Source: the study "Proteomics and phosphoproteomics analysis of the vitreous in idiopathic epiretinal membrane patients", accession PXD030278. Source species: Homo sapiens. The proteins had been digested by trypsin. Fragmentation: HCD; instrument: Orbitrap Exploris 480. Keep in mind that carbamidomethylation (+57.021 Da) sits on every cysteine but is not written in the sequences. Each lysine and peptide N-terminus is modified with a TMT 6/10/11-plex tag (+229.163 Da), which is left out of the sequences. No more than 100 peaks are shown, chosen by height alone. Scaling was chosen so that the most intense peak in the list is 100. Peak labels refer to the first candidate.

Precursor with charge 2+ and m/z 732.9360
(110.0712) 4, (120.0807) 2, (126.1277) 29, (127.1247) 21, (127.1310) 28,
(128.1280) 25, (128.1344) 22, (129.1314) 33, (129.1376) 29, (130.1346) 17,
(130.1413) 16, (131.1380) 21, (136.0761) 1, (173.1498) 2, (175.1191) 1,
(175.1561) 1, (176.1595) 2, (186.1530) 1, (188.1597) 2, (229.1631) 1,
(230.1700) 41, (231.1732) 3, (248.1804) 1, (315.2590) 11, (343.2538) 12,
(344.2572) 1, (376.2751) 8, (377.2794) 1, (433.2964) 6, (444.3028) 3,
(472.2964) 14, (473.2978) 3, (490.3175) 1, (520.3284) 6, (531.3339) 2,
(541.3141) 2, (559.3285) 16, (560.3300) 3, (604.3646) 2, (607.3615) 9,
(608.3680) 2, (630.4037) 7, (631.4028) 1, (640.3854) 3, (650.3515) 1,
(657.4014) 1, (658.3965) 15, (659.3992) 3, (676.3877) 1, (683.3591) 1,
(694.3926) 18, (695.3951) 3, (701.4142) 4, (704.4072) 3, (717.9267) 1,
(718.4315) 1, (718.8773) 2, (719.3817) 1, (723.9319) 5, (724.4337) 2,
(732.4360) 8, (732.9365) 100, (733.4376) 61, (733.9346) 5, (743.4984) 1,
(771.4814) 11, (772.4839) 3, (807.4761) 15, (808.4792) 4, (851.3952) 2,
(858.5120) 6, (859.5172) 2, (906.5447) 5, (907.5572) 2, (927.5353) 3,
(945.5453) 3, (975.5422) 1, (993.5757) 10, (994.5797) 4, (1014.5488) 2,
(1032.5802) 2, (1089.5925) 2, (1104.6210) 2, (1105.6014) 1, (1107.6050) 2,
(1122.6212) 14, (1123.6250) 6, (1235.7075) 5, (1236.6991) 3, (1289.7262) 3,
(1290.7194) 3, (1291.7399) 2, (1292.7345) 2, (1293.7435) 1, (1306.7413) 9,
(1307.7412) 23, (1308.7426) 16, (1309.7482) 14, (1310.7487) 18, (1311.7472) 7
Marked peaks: 126.1277 -> reporter ion; 127.1247 -> reporter ion; 127.1310 -> reporter ion; 128.1280 -> reporter ion; 128.1344 -> reporter ion; 129.1314 -> reporter ion; 129.1376 -> reporter ion; 130.1346 -> reporter ion; 130.1413 -> reporter ion; 131.1380 -> reporter ion; 230.1700 -> tag ion; 231.1732 -> tag ion 13C; 315.2590 -> a1; 343.2538 -> b1; 344.2572 -> b1 13C; 376.2751 -> y1; 377.2794 -> y1 13C; 433.2964 -> y2; 444.3028 -> a2; 472.2964 -> b2; 473.2978 -> b2 13C; 520.3284 -> y3; 531.3339 -> a3; 541.3141 -> b3-H2O; 559.3285 -> b3; 560.3300 -> b3 13C; 607.3615 -> y4; 608.3680 -> y4 13C; 630.4037 -> a4; 631.4028 -> a4 13C; 640.3854 -> b4-H2O; 658.3965 -> b4; 659.3992 -> b4 13C; 676.3877 -> y5-H2O; 694.3926 -> y5; 695.3951 -> y5 13C; 723.9319 -> parent-H2O(2+); 724.4337 -> parent-H2O(2+) 13C; 732.9365 -> parent(2+); 733.4376 -> parent(2+) 13C; 733.9346 -> parent(2+) 13C2; 771.4814 -> b5; 772.4839 -> b5 13C; 807.4761 -> y6; 808.4792 -> y6 13C; 858.5120 -> b6; 859.5172 -> b6 13C; 906.5447 -> y7; 927.5353 -> b7-H2O; 945.5453 -> b7; 993.5757 -> y8; 994.5797 -> y8 13C; 1032.5802 -> b8; 1089.5925 -> b9; 1105.6014 -> y9-NH3; 1122.6212 -> y9; 1123.6250 -> y9 13C
Peptide call: IESVLSSSGK (prob. 0.99)
Calculated mass: 1463.8601 Da; Precursor mass error: -1.8 ppm; Explained intensity: 81%; Cleavages seen: 9 of 9; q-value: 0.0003; Organism: Homo sapiens